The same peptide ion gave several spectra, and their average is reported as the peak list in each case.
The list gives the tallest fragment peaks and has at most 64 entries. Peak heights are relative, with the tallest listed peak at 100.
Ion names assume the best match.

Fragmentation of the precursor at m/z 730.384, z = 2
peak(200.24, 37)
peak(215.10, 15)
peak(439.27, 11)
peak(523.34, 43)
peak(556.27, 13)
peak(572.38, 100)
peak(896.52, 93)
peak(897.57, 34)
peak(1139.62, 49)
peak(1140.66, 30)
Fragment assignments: 572.38 = y5, 896.52 = y8, 1139.62 = y10, 897.57 = y8 M+1, 1140.66 = y10 M+1
Assignment: (ac)-MFQDNPLLAQLK
ID confidence: 0.90
Chemical formula: C66H106N16O19S
Calculated monoisotopic mass: 1458.7541 Da
Bonds covered: 3 of 11
Protein: Exoribonuclease 2 (rnb, P30850)
Position in protein: 1-12
Organism: Escherichia coli
Stretches of unproven order: M1-F2, Q3-D4, N5-L7, L8-K12

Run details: Species: Escherichia coli. Fragmentation mode: HCD. Fragments were measured at unit resolution, so match them within 0.5 m/z.